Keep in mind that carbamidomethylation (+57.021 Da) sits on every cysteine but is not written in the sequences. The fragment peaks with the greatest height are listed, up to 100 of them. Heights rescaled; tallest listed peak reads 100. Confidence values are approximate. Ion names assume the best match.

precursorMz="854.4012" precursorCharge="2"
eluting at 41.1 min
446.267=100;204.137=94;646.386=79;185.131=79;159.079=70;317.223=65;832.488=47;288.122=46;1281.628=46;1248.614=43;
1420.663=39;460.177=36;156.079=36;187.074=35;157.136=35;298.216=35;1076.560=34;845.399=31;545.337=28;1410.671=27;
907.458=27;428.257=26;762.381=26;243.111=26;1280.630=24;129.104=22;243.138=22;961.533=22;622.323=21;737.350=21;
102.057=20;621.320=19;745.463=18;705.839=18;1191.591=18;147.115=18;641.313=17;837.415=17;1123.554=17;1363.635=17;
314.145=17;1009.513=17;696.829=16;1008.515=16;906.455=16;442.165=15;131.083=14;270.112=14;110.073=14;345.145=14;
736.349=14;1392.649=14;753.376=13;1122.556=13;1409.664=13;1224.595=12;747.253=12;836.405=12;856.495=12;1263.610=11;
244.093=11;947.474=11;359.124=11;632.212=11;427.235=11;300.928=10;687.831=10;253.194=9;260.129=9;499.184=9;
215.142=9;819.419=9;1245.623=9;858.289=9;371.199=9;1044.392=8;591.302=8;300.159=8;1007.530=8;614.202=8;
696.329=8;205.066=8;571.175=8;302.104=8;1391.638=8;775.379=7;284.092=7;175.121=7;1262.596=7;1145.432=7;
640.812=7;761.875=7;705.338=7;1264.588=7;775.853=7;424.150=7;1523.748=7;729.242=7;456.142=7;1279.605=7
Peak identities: y(1) 147.115, y(2) 204.137, y(3) 317.223, y(4) 446.267, y(5) 545.337, y(6) 646.386, y(8) 832.488, y(9) 961.533, y(10) 1076.560, y(11) 1191.591, y(12) 1248.614, y(13) 1363.635, y(14) 1420.663, b(2) 159.079, b(3) 288.122, b(4) 345.145, b(5) 460.177, b(8) 747.253, y(1)-H2O 129.104, y(4)-H2O 428.257, b(3)-H2O 270.112, b(5)-H2O 442.165, b(6)-H2O 499.184, b(8)-H2O 729.242, b(9)-H2O 858.289, b(11)-H2O 1044.392, b(12)-H2O 1145.432, a(2) 131.083, a(3) 260.129, int GE 187.074, int EL-CO 215.142, int EL 243.138, int EGD-H2O 284.092, int ELG 300.159, int EGD 302.104, int GEGD 359.124, Imm-E 102.057
Sequences that fit:
* TGEGDGDDESVTVELGK | 90%
Elemental formula: C68H110N18O33
Calculated monoisotopic mass: 1706.7483 Da
Bond coverage: 14 of 16
Source protein: TerD family protein (RAK27_13140, A0AAW9K838)
Location: 82-98
Taxon: Carnobacterium maltaromaticum
Precursor neutral mass: 1706.788 Da
Probable co-eluting peptide: ALIEGTNTGIDGHLASH/2 at m/z 853.44, with y(1) 156.079, b(2) 185.131, y(2) 243.111, b(3) 298.216, y(4) 427.235, y(6) 621.320, y(7) 736.349, y(9) 906.455

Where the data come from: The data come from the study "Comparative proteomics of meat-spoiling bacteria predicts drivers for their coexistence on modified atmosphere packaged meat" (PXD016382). Recorded for this sample: material: bacterial cells; medium: meat simulation medium; time: exponential growth phase. Proteins were subjected to digestion with trypsin. MS/MS on Q Exactive HF-X, fragmentation by HCD.